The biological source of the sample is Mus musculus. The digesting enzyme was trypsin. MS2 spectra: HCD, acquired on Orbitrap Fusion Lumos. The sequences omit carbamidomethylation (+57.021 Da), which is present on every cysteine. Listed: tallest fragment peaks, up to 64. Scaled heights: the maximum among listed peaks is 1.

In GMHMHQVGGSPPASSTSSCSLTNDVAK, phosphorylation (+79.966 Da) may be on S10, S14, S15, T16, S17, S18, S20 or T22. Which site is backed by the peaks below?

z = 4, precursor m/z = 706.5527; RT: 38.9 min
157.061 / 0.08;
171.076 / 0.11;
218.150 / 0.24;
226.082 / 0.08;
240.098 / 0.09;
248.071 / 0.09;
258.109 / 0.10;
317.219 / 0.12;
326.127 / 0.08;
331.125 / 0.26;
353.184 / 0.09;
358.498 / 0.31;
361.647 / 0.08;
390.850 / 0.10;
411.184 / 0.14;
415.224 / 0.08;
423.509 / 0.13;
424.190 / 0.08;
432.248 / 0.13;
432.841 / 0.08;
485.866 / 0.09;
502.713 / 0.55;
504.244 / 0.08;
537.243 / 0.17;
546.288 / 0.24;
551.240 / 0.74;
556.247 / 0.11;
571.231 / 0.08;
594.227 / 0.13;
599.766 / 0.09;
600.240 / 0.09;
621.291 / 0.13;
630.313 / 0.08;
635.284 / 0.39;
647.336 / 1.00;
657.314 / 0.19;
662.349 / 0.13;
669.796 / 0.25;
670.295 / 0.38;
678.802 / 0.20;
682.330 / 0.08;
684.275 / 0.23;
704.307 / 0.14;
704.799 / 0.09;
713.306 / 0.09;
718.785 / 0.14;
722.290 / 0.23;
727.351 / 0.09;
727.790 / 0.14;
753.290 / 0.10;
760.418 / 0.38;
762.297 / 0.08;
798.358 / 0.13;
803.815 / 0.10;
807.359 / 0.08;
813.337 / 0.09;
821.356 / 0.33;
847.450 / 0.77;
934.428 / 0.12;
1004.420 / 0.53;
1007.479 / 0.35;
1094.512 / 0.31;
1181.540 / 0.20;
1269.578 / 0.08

Localization to S10 is in line with b12^3+ at 432.841 and b13^2+ at 684.275; localization to S14 is not. The modification must be on S10, not on S15, to fit b12^3+ at 432.841, b13^2+ at 684.275 and b14^2+ at 727.790. Checked against b12^3+ at 432.841, b13^2+ at 684.275 and b14^2+ at 727.790: S10 fits, no fit for T16. The site is S10, and the peptide is written GMHMHQVGGS(+79.97)PPASSTSSCSLTNDVAK.

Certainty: 0.99
Assigned peaks:
218.150,y2
248.071,SC internal
317.219,y3
326.127,b3
331.125,TND internal
353.184,PPAS internal
361.647,b6^2+
411.184,b7^2+
415.224,y4-NH3
432.248,y4
432.841,b12^3+
502.713,b10-H3PO4^2+
504.244,y9^2+
546.288,y5
551.240,b11-H3PO4^2+
594.227,b5
599.766,b12-H3PO4^2+
630.313,y6-NH3
635.284,b13-H3PO4^2+
647.336,y6
678.802,b14-H3PO4^2+
684.275,b13^2+
718.785,b14-H2O^2+
722.290,b6
727.790,b14^2+
760.418,y7
762.297,b15-H2O^2+
821.356,b7
847.450,y8
1004.420,b10-H3PO4
1007.479,y9
1094.512,y10
1181.540,y11
1269.578,b13-H3PO4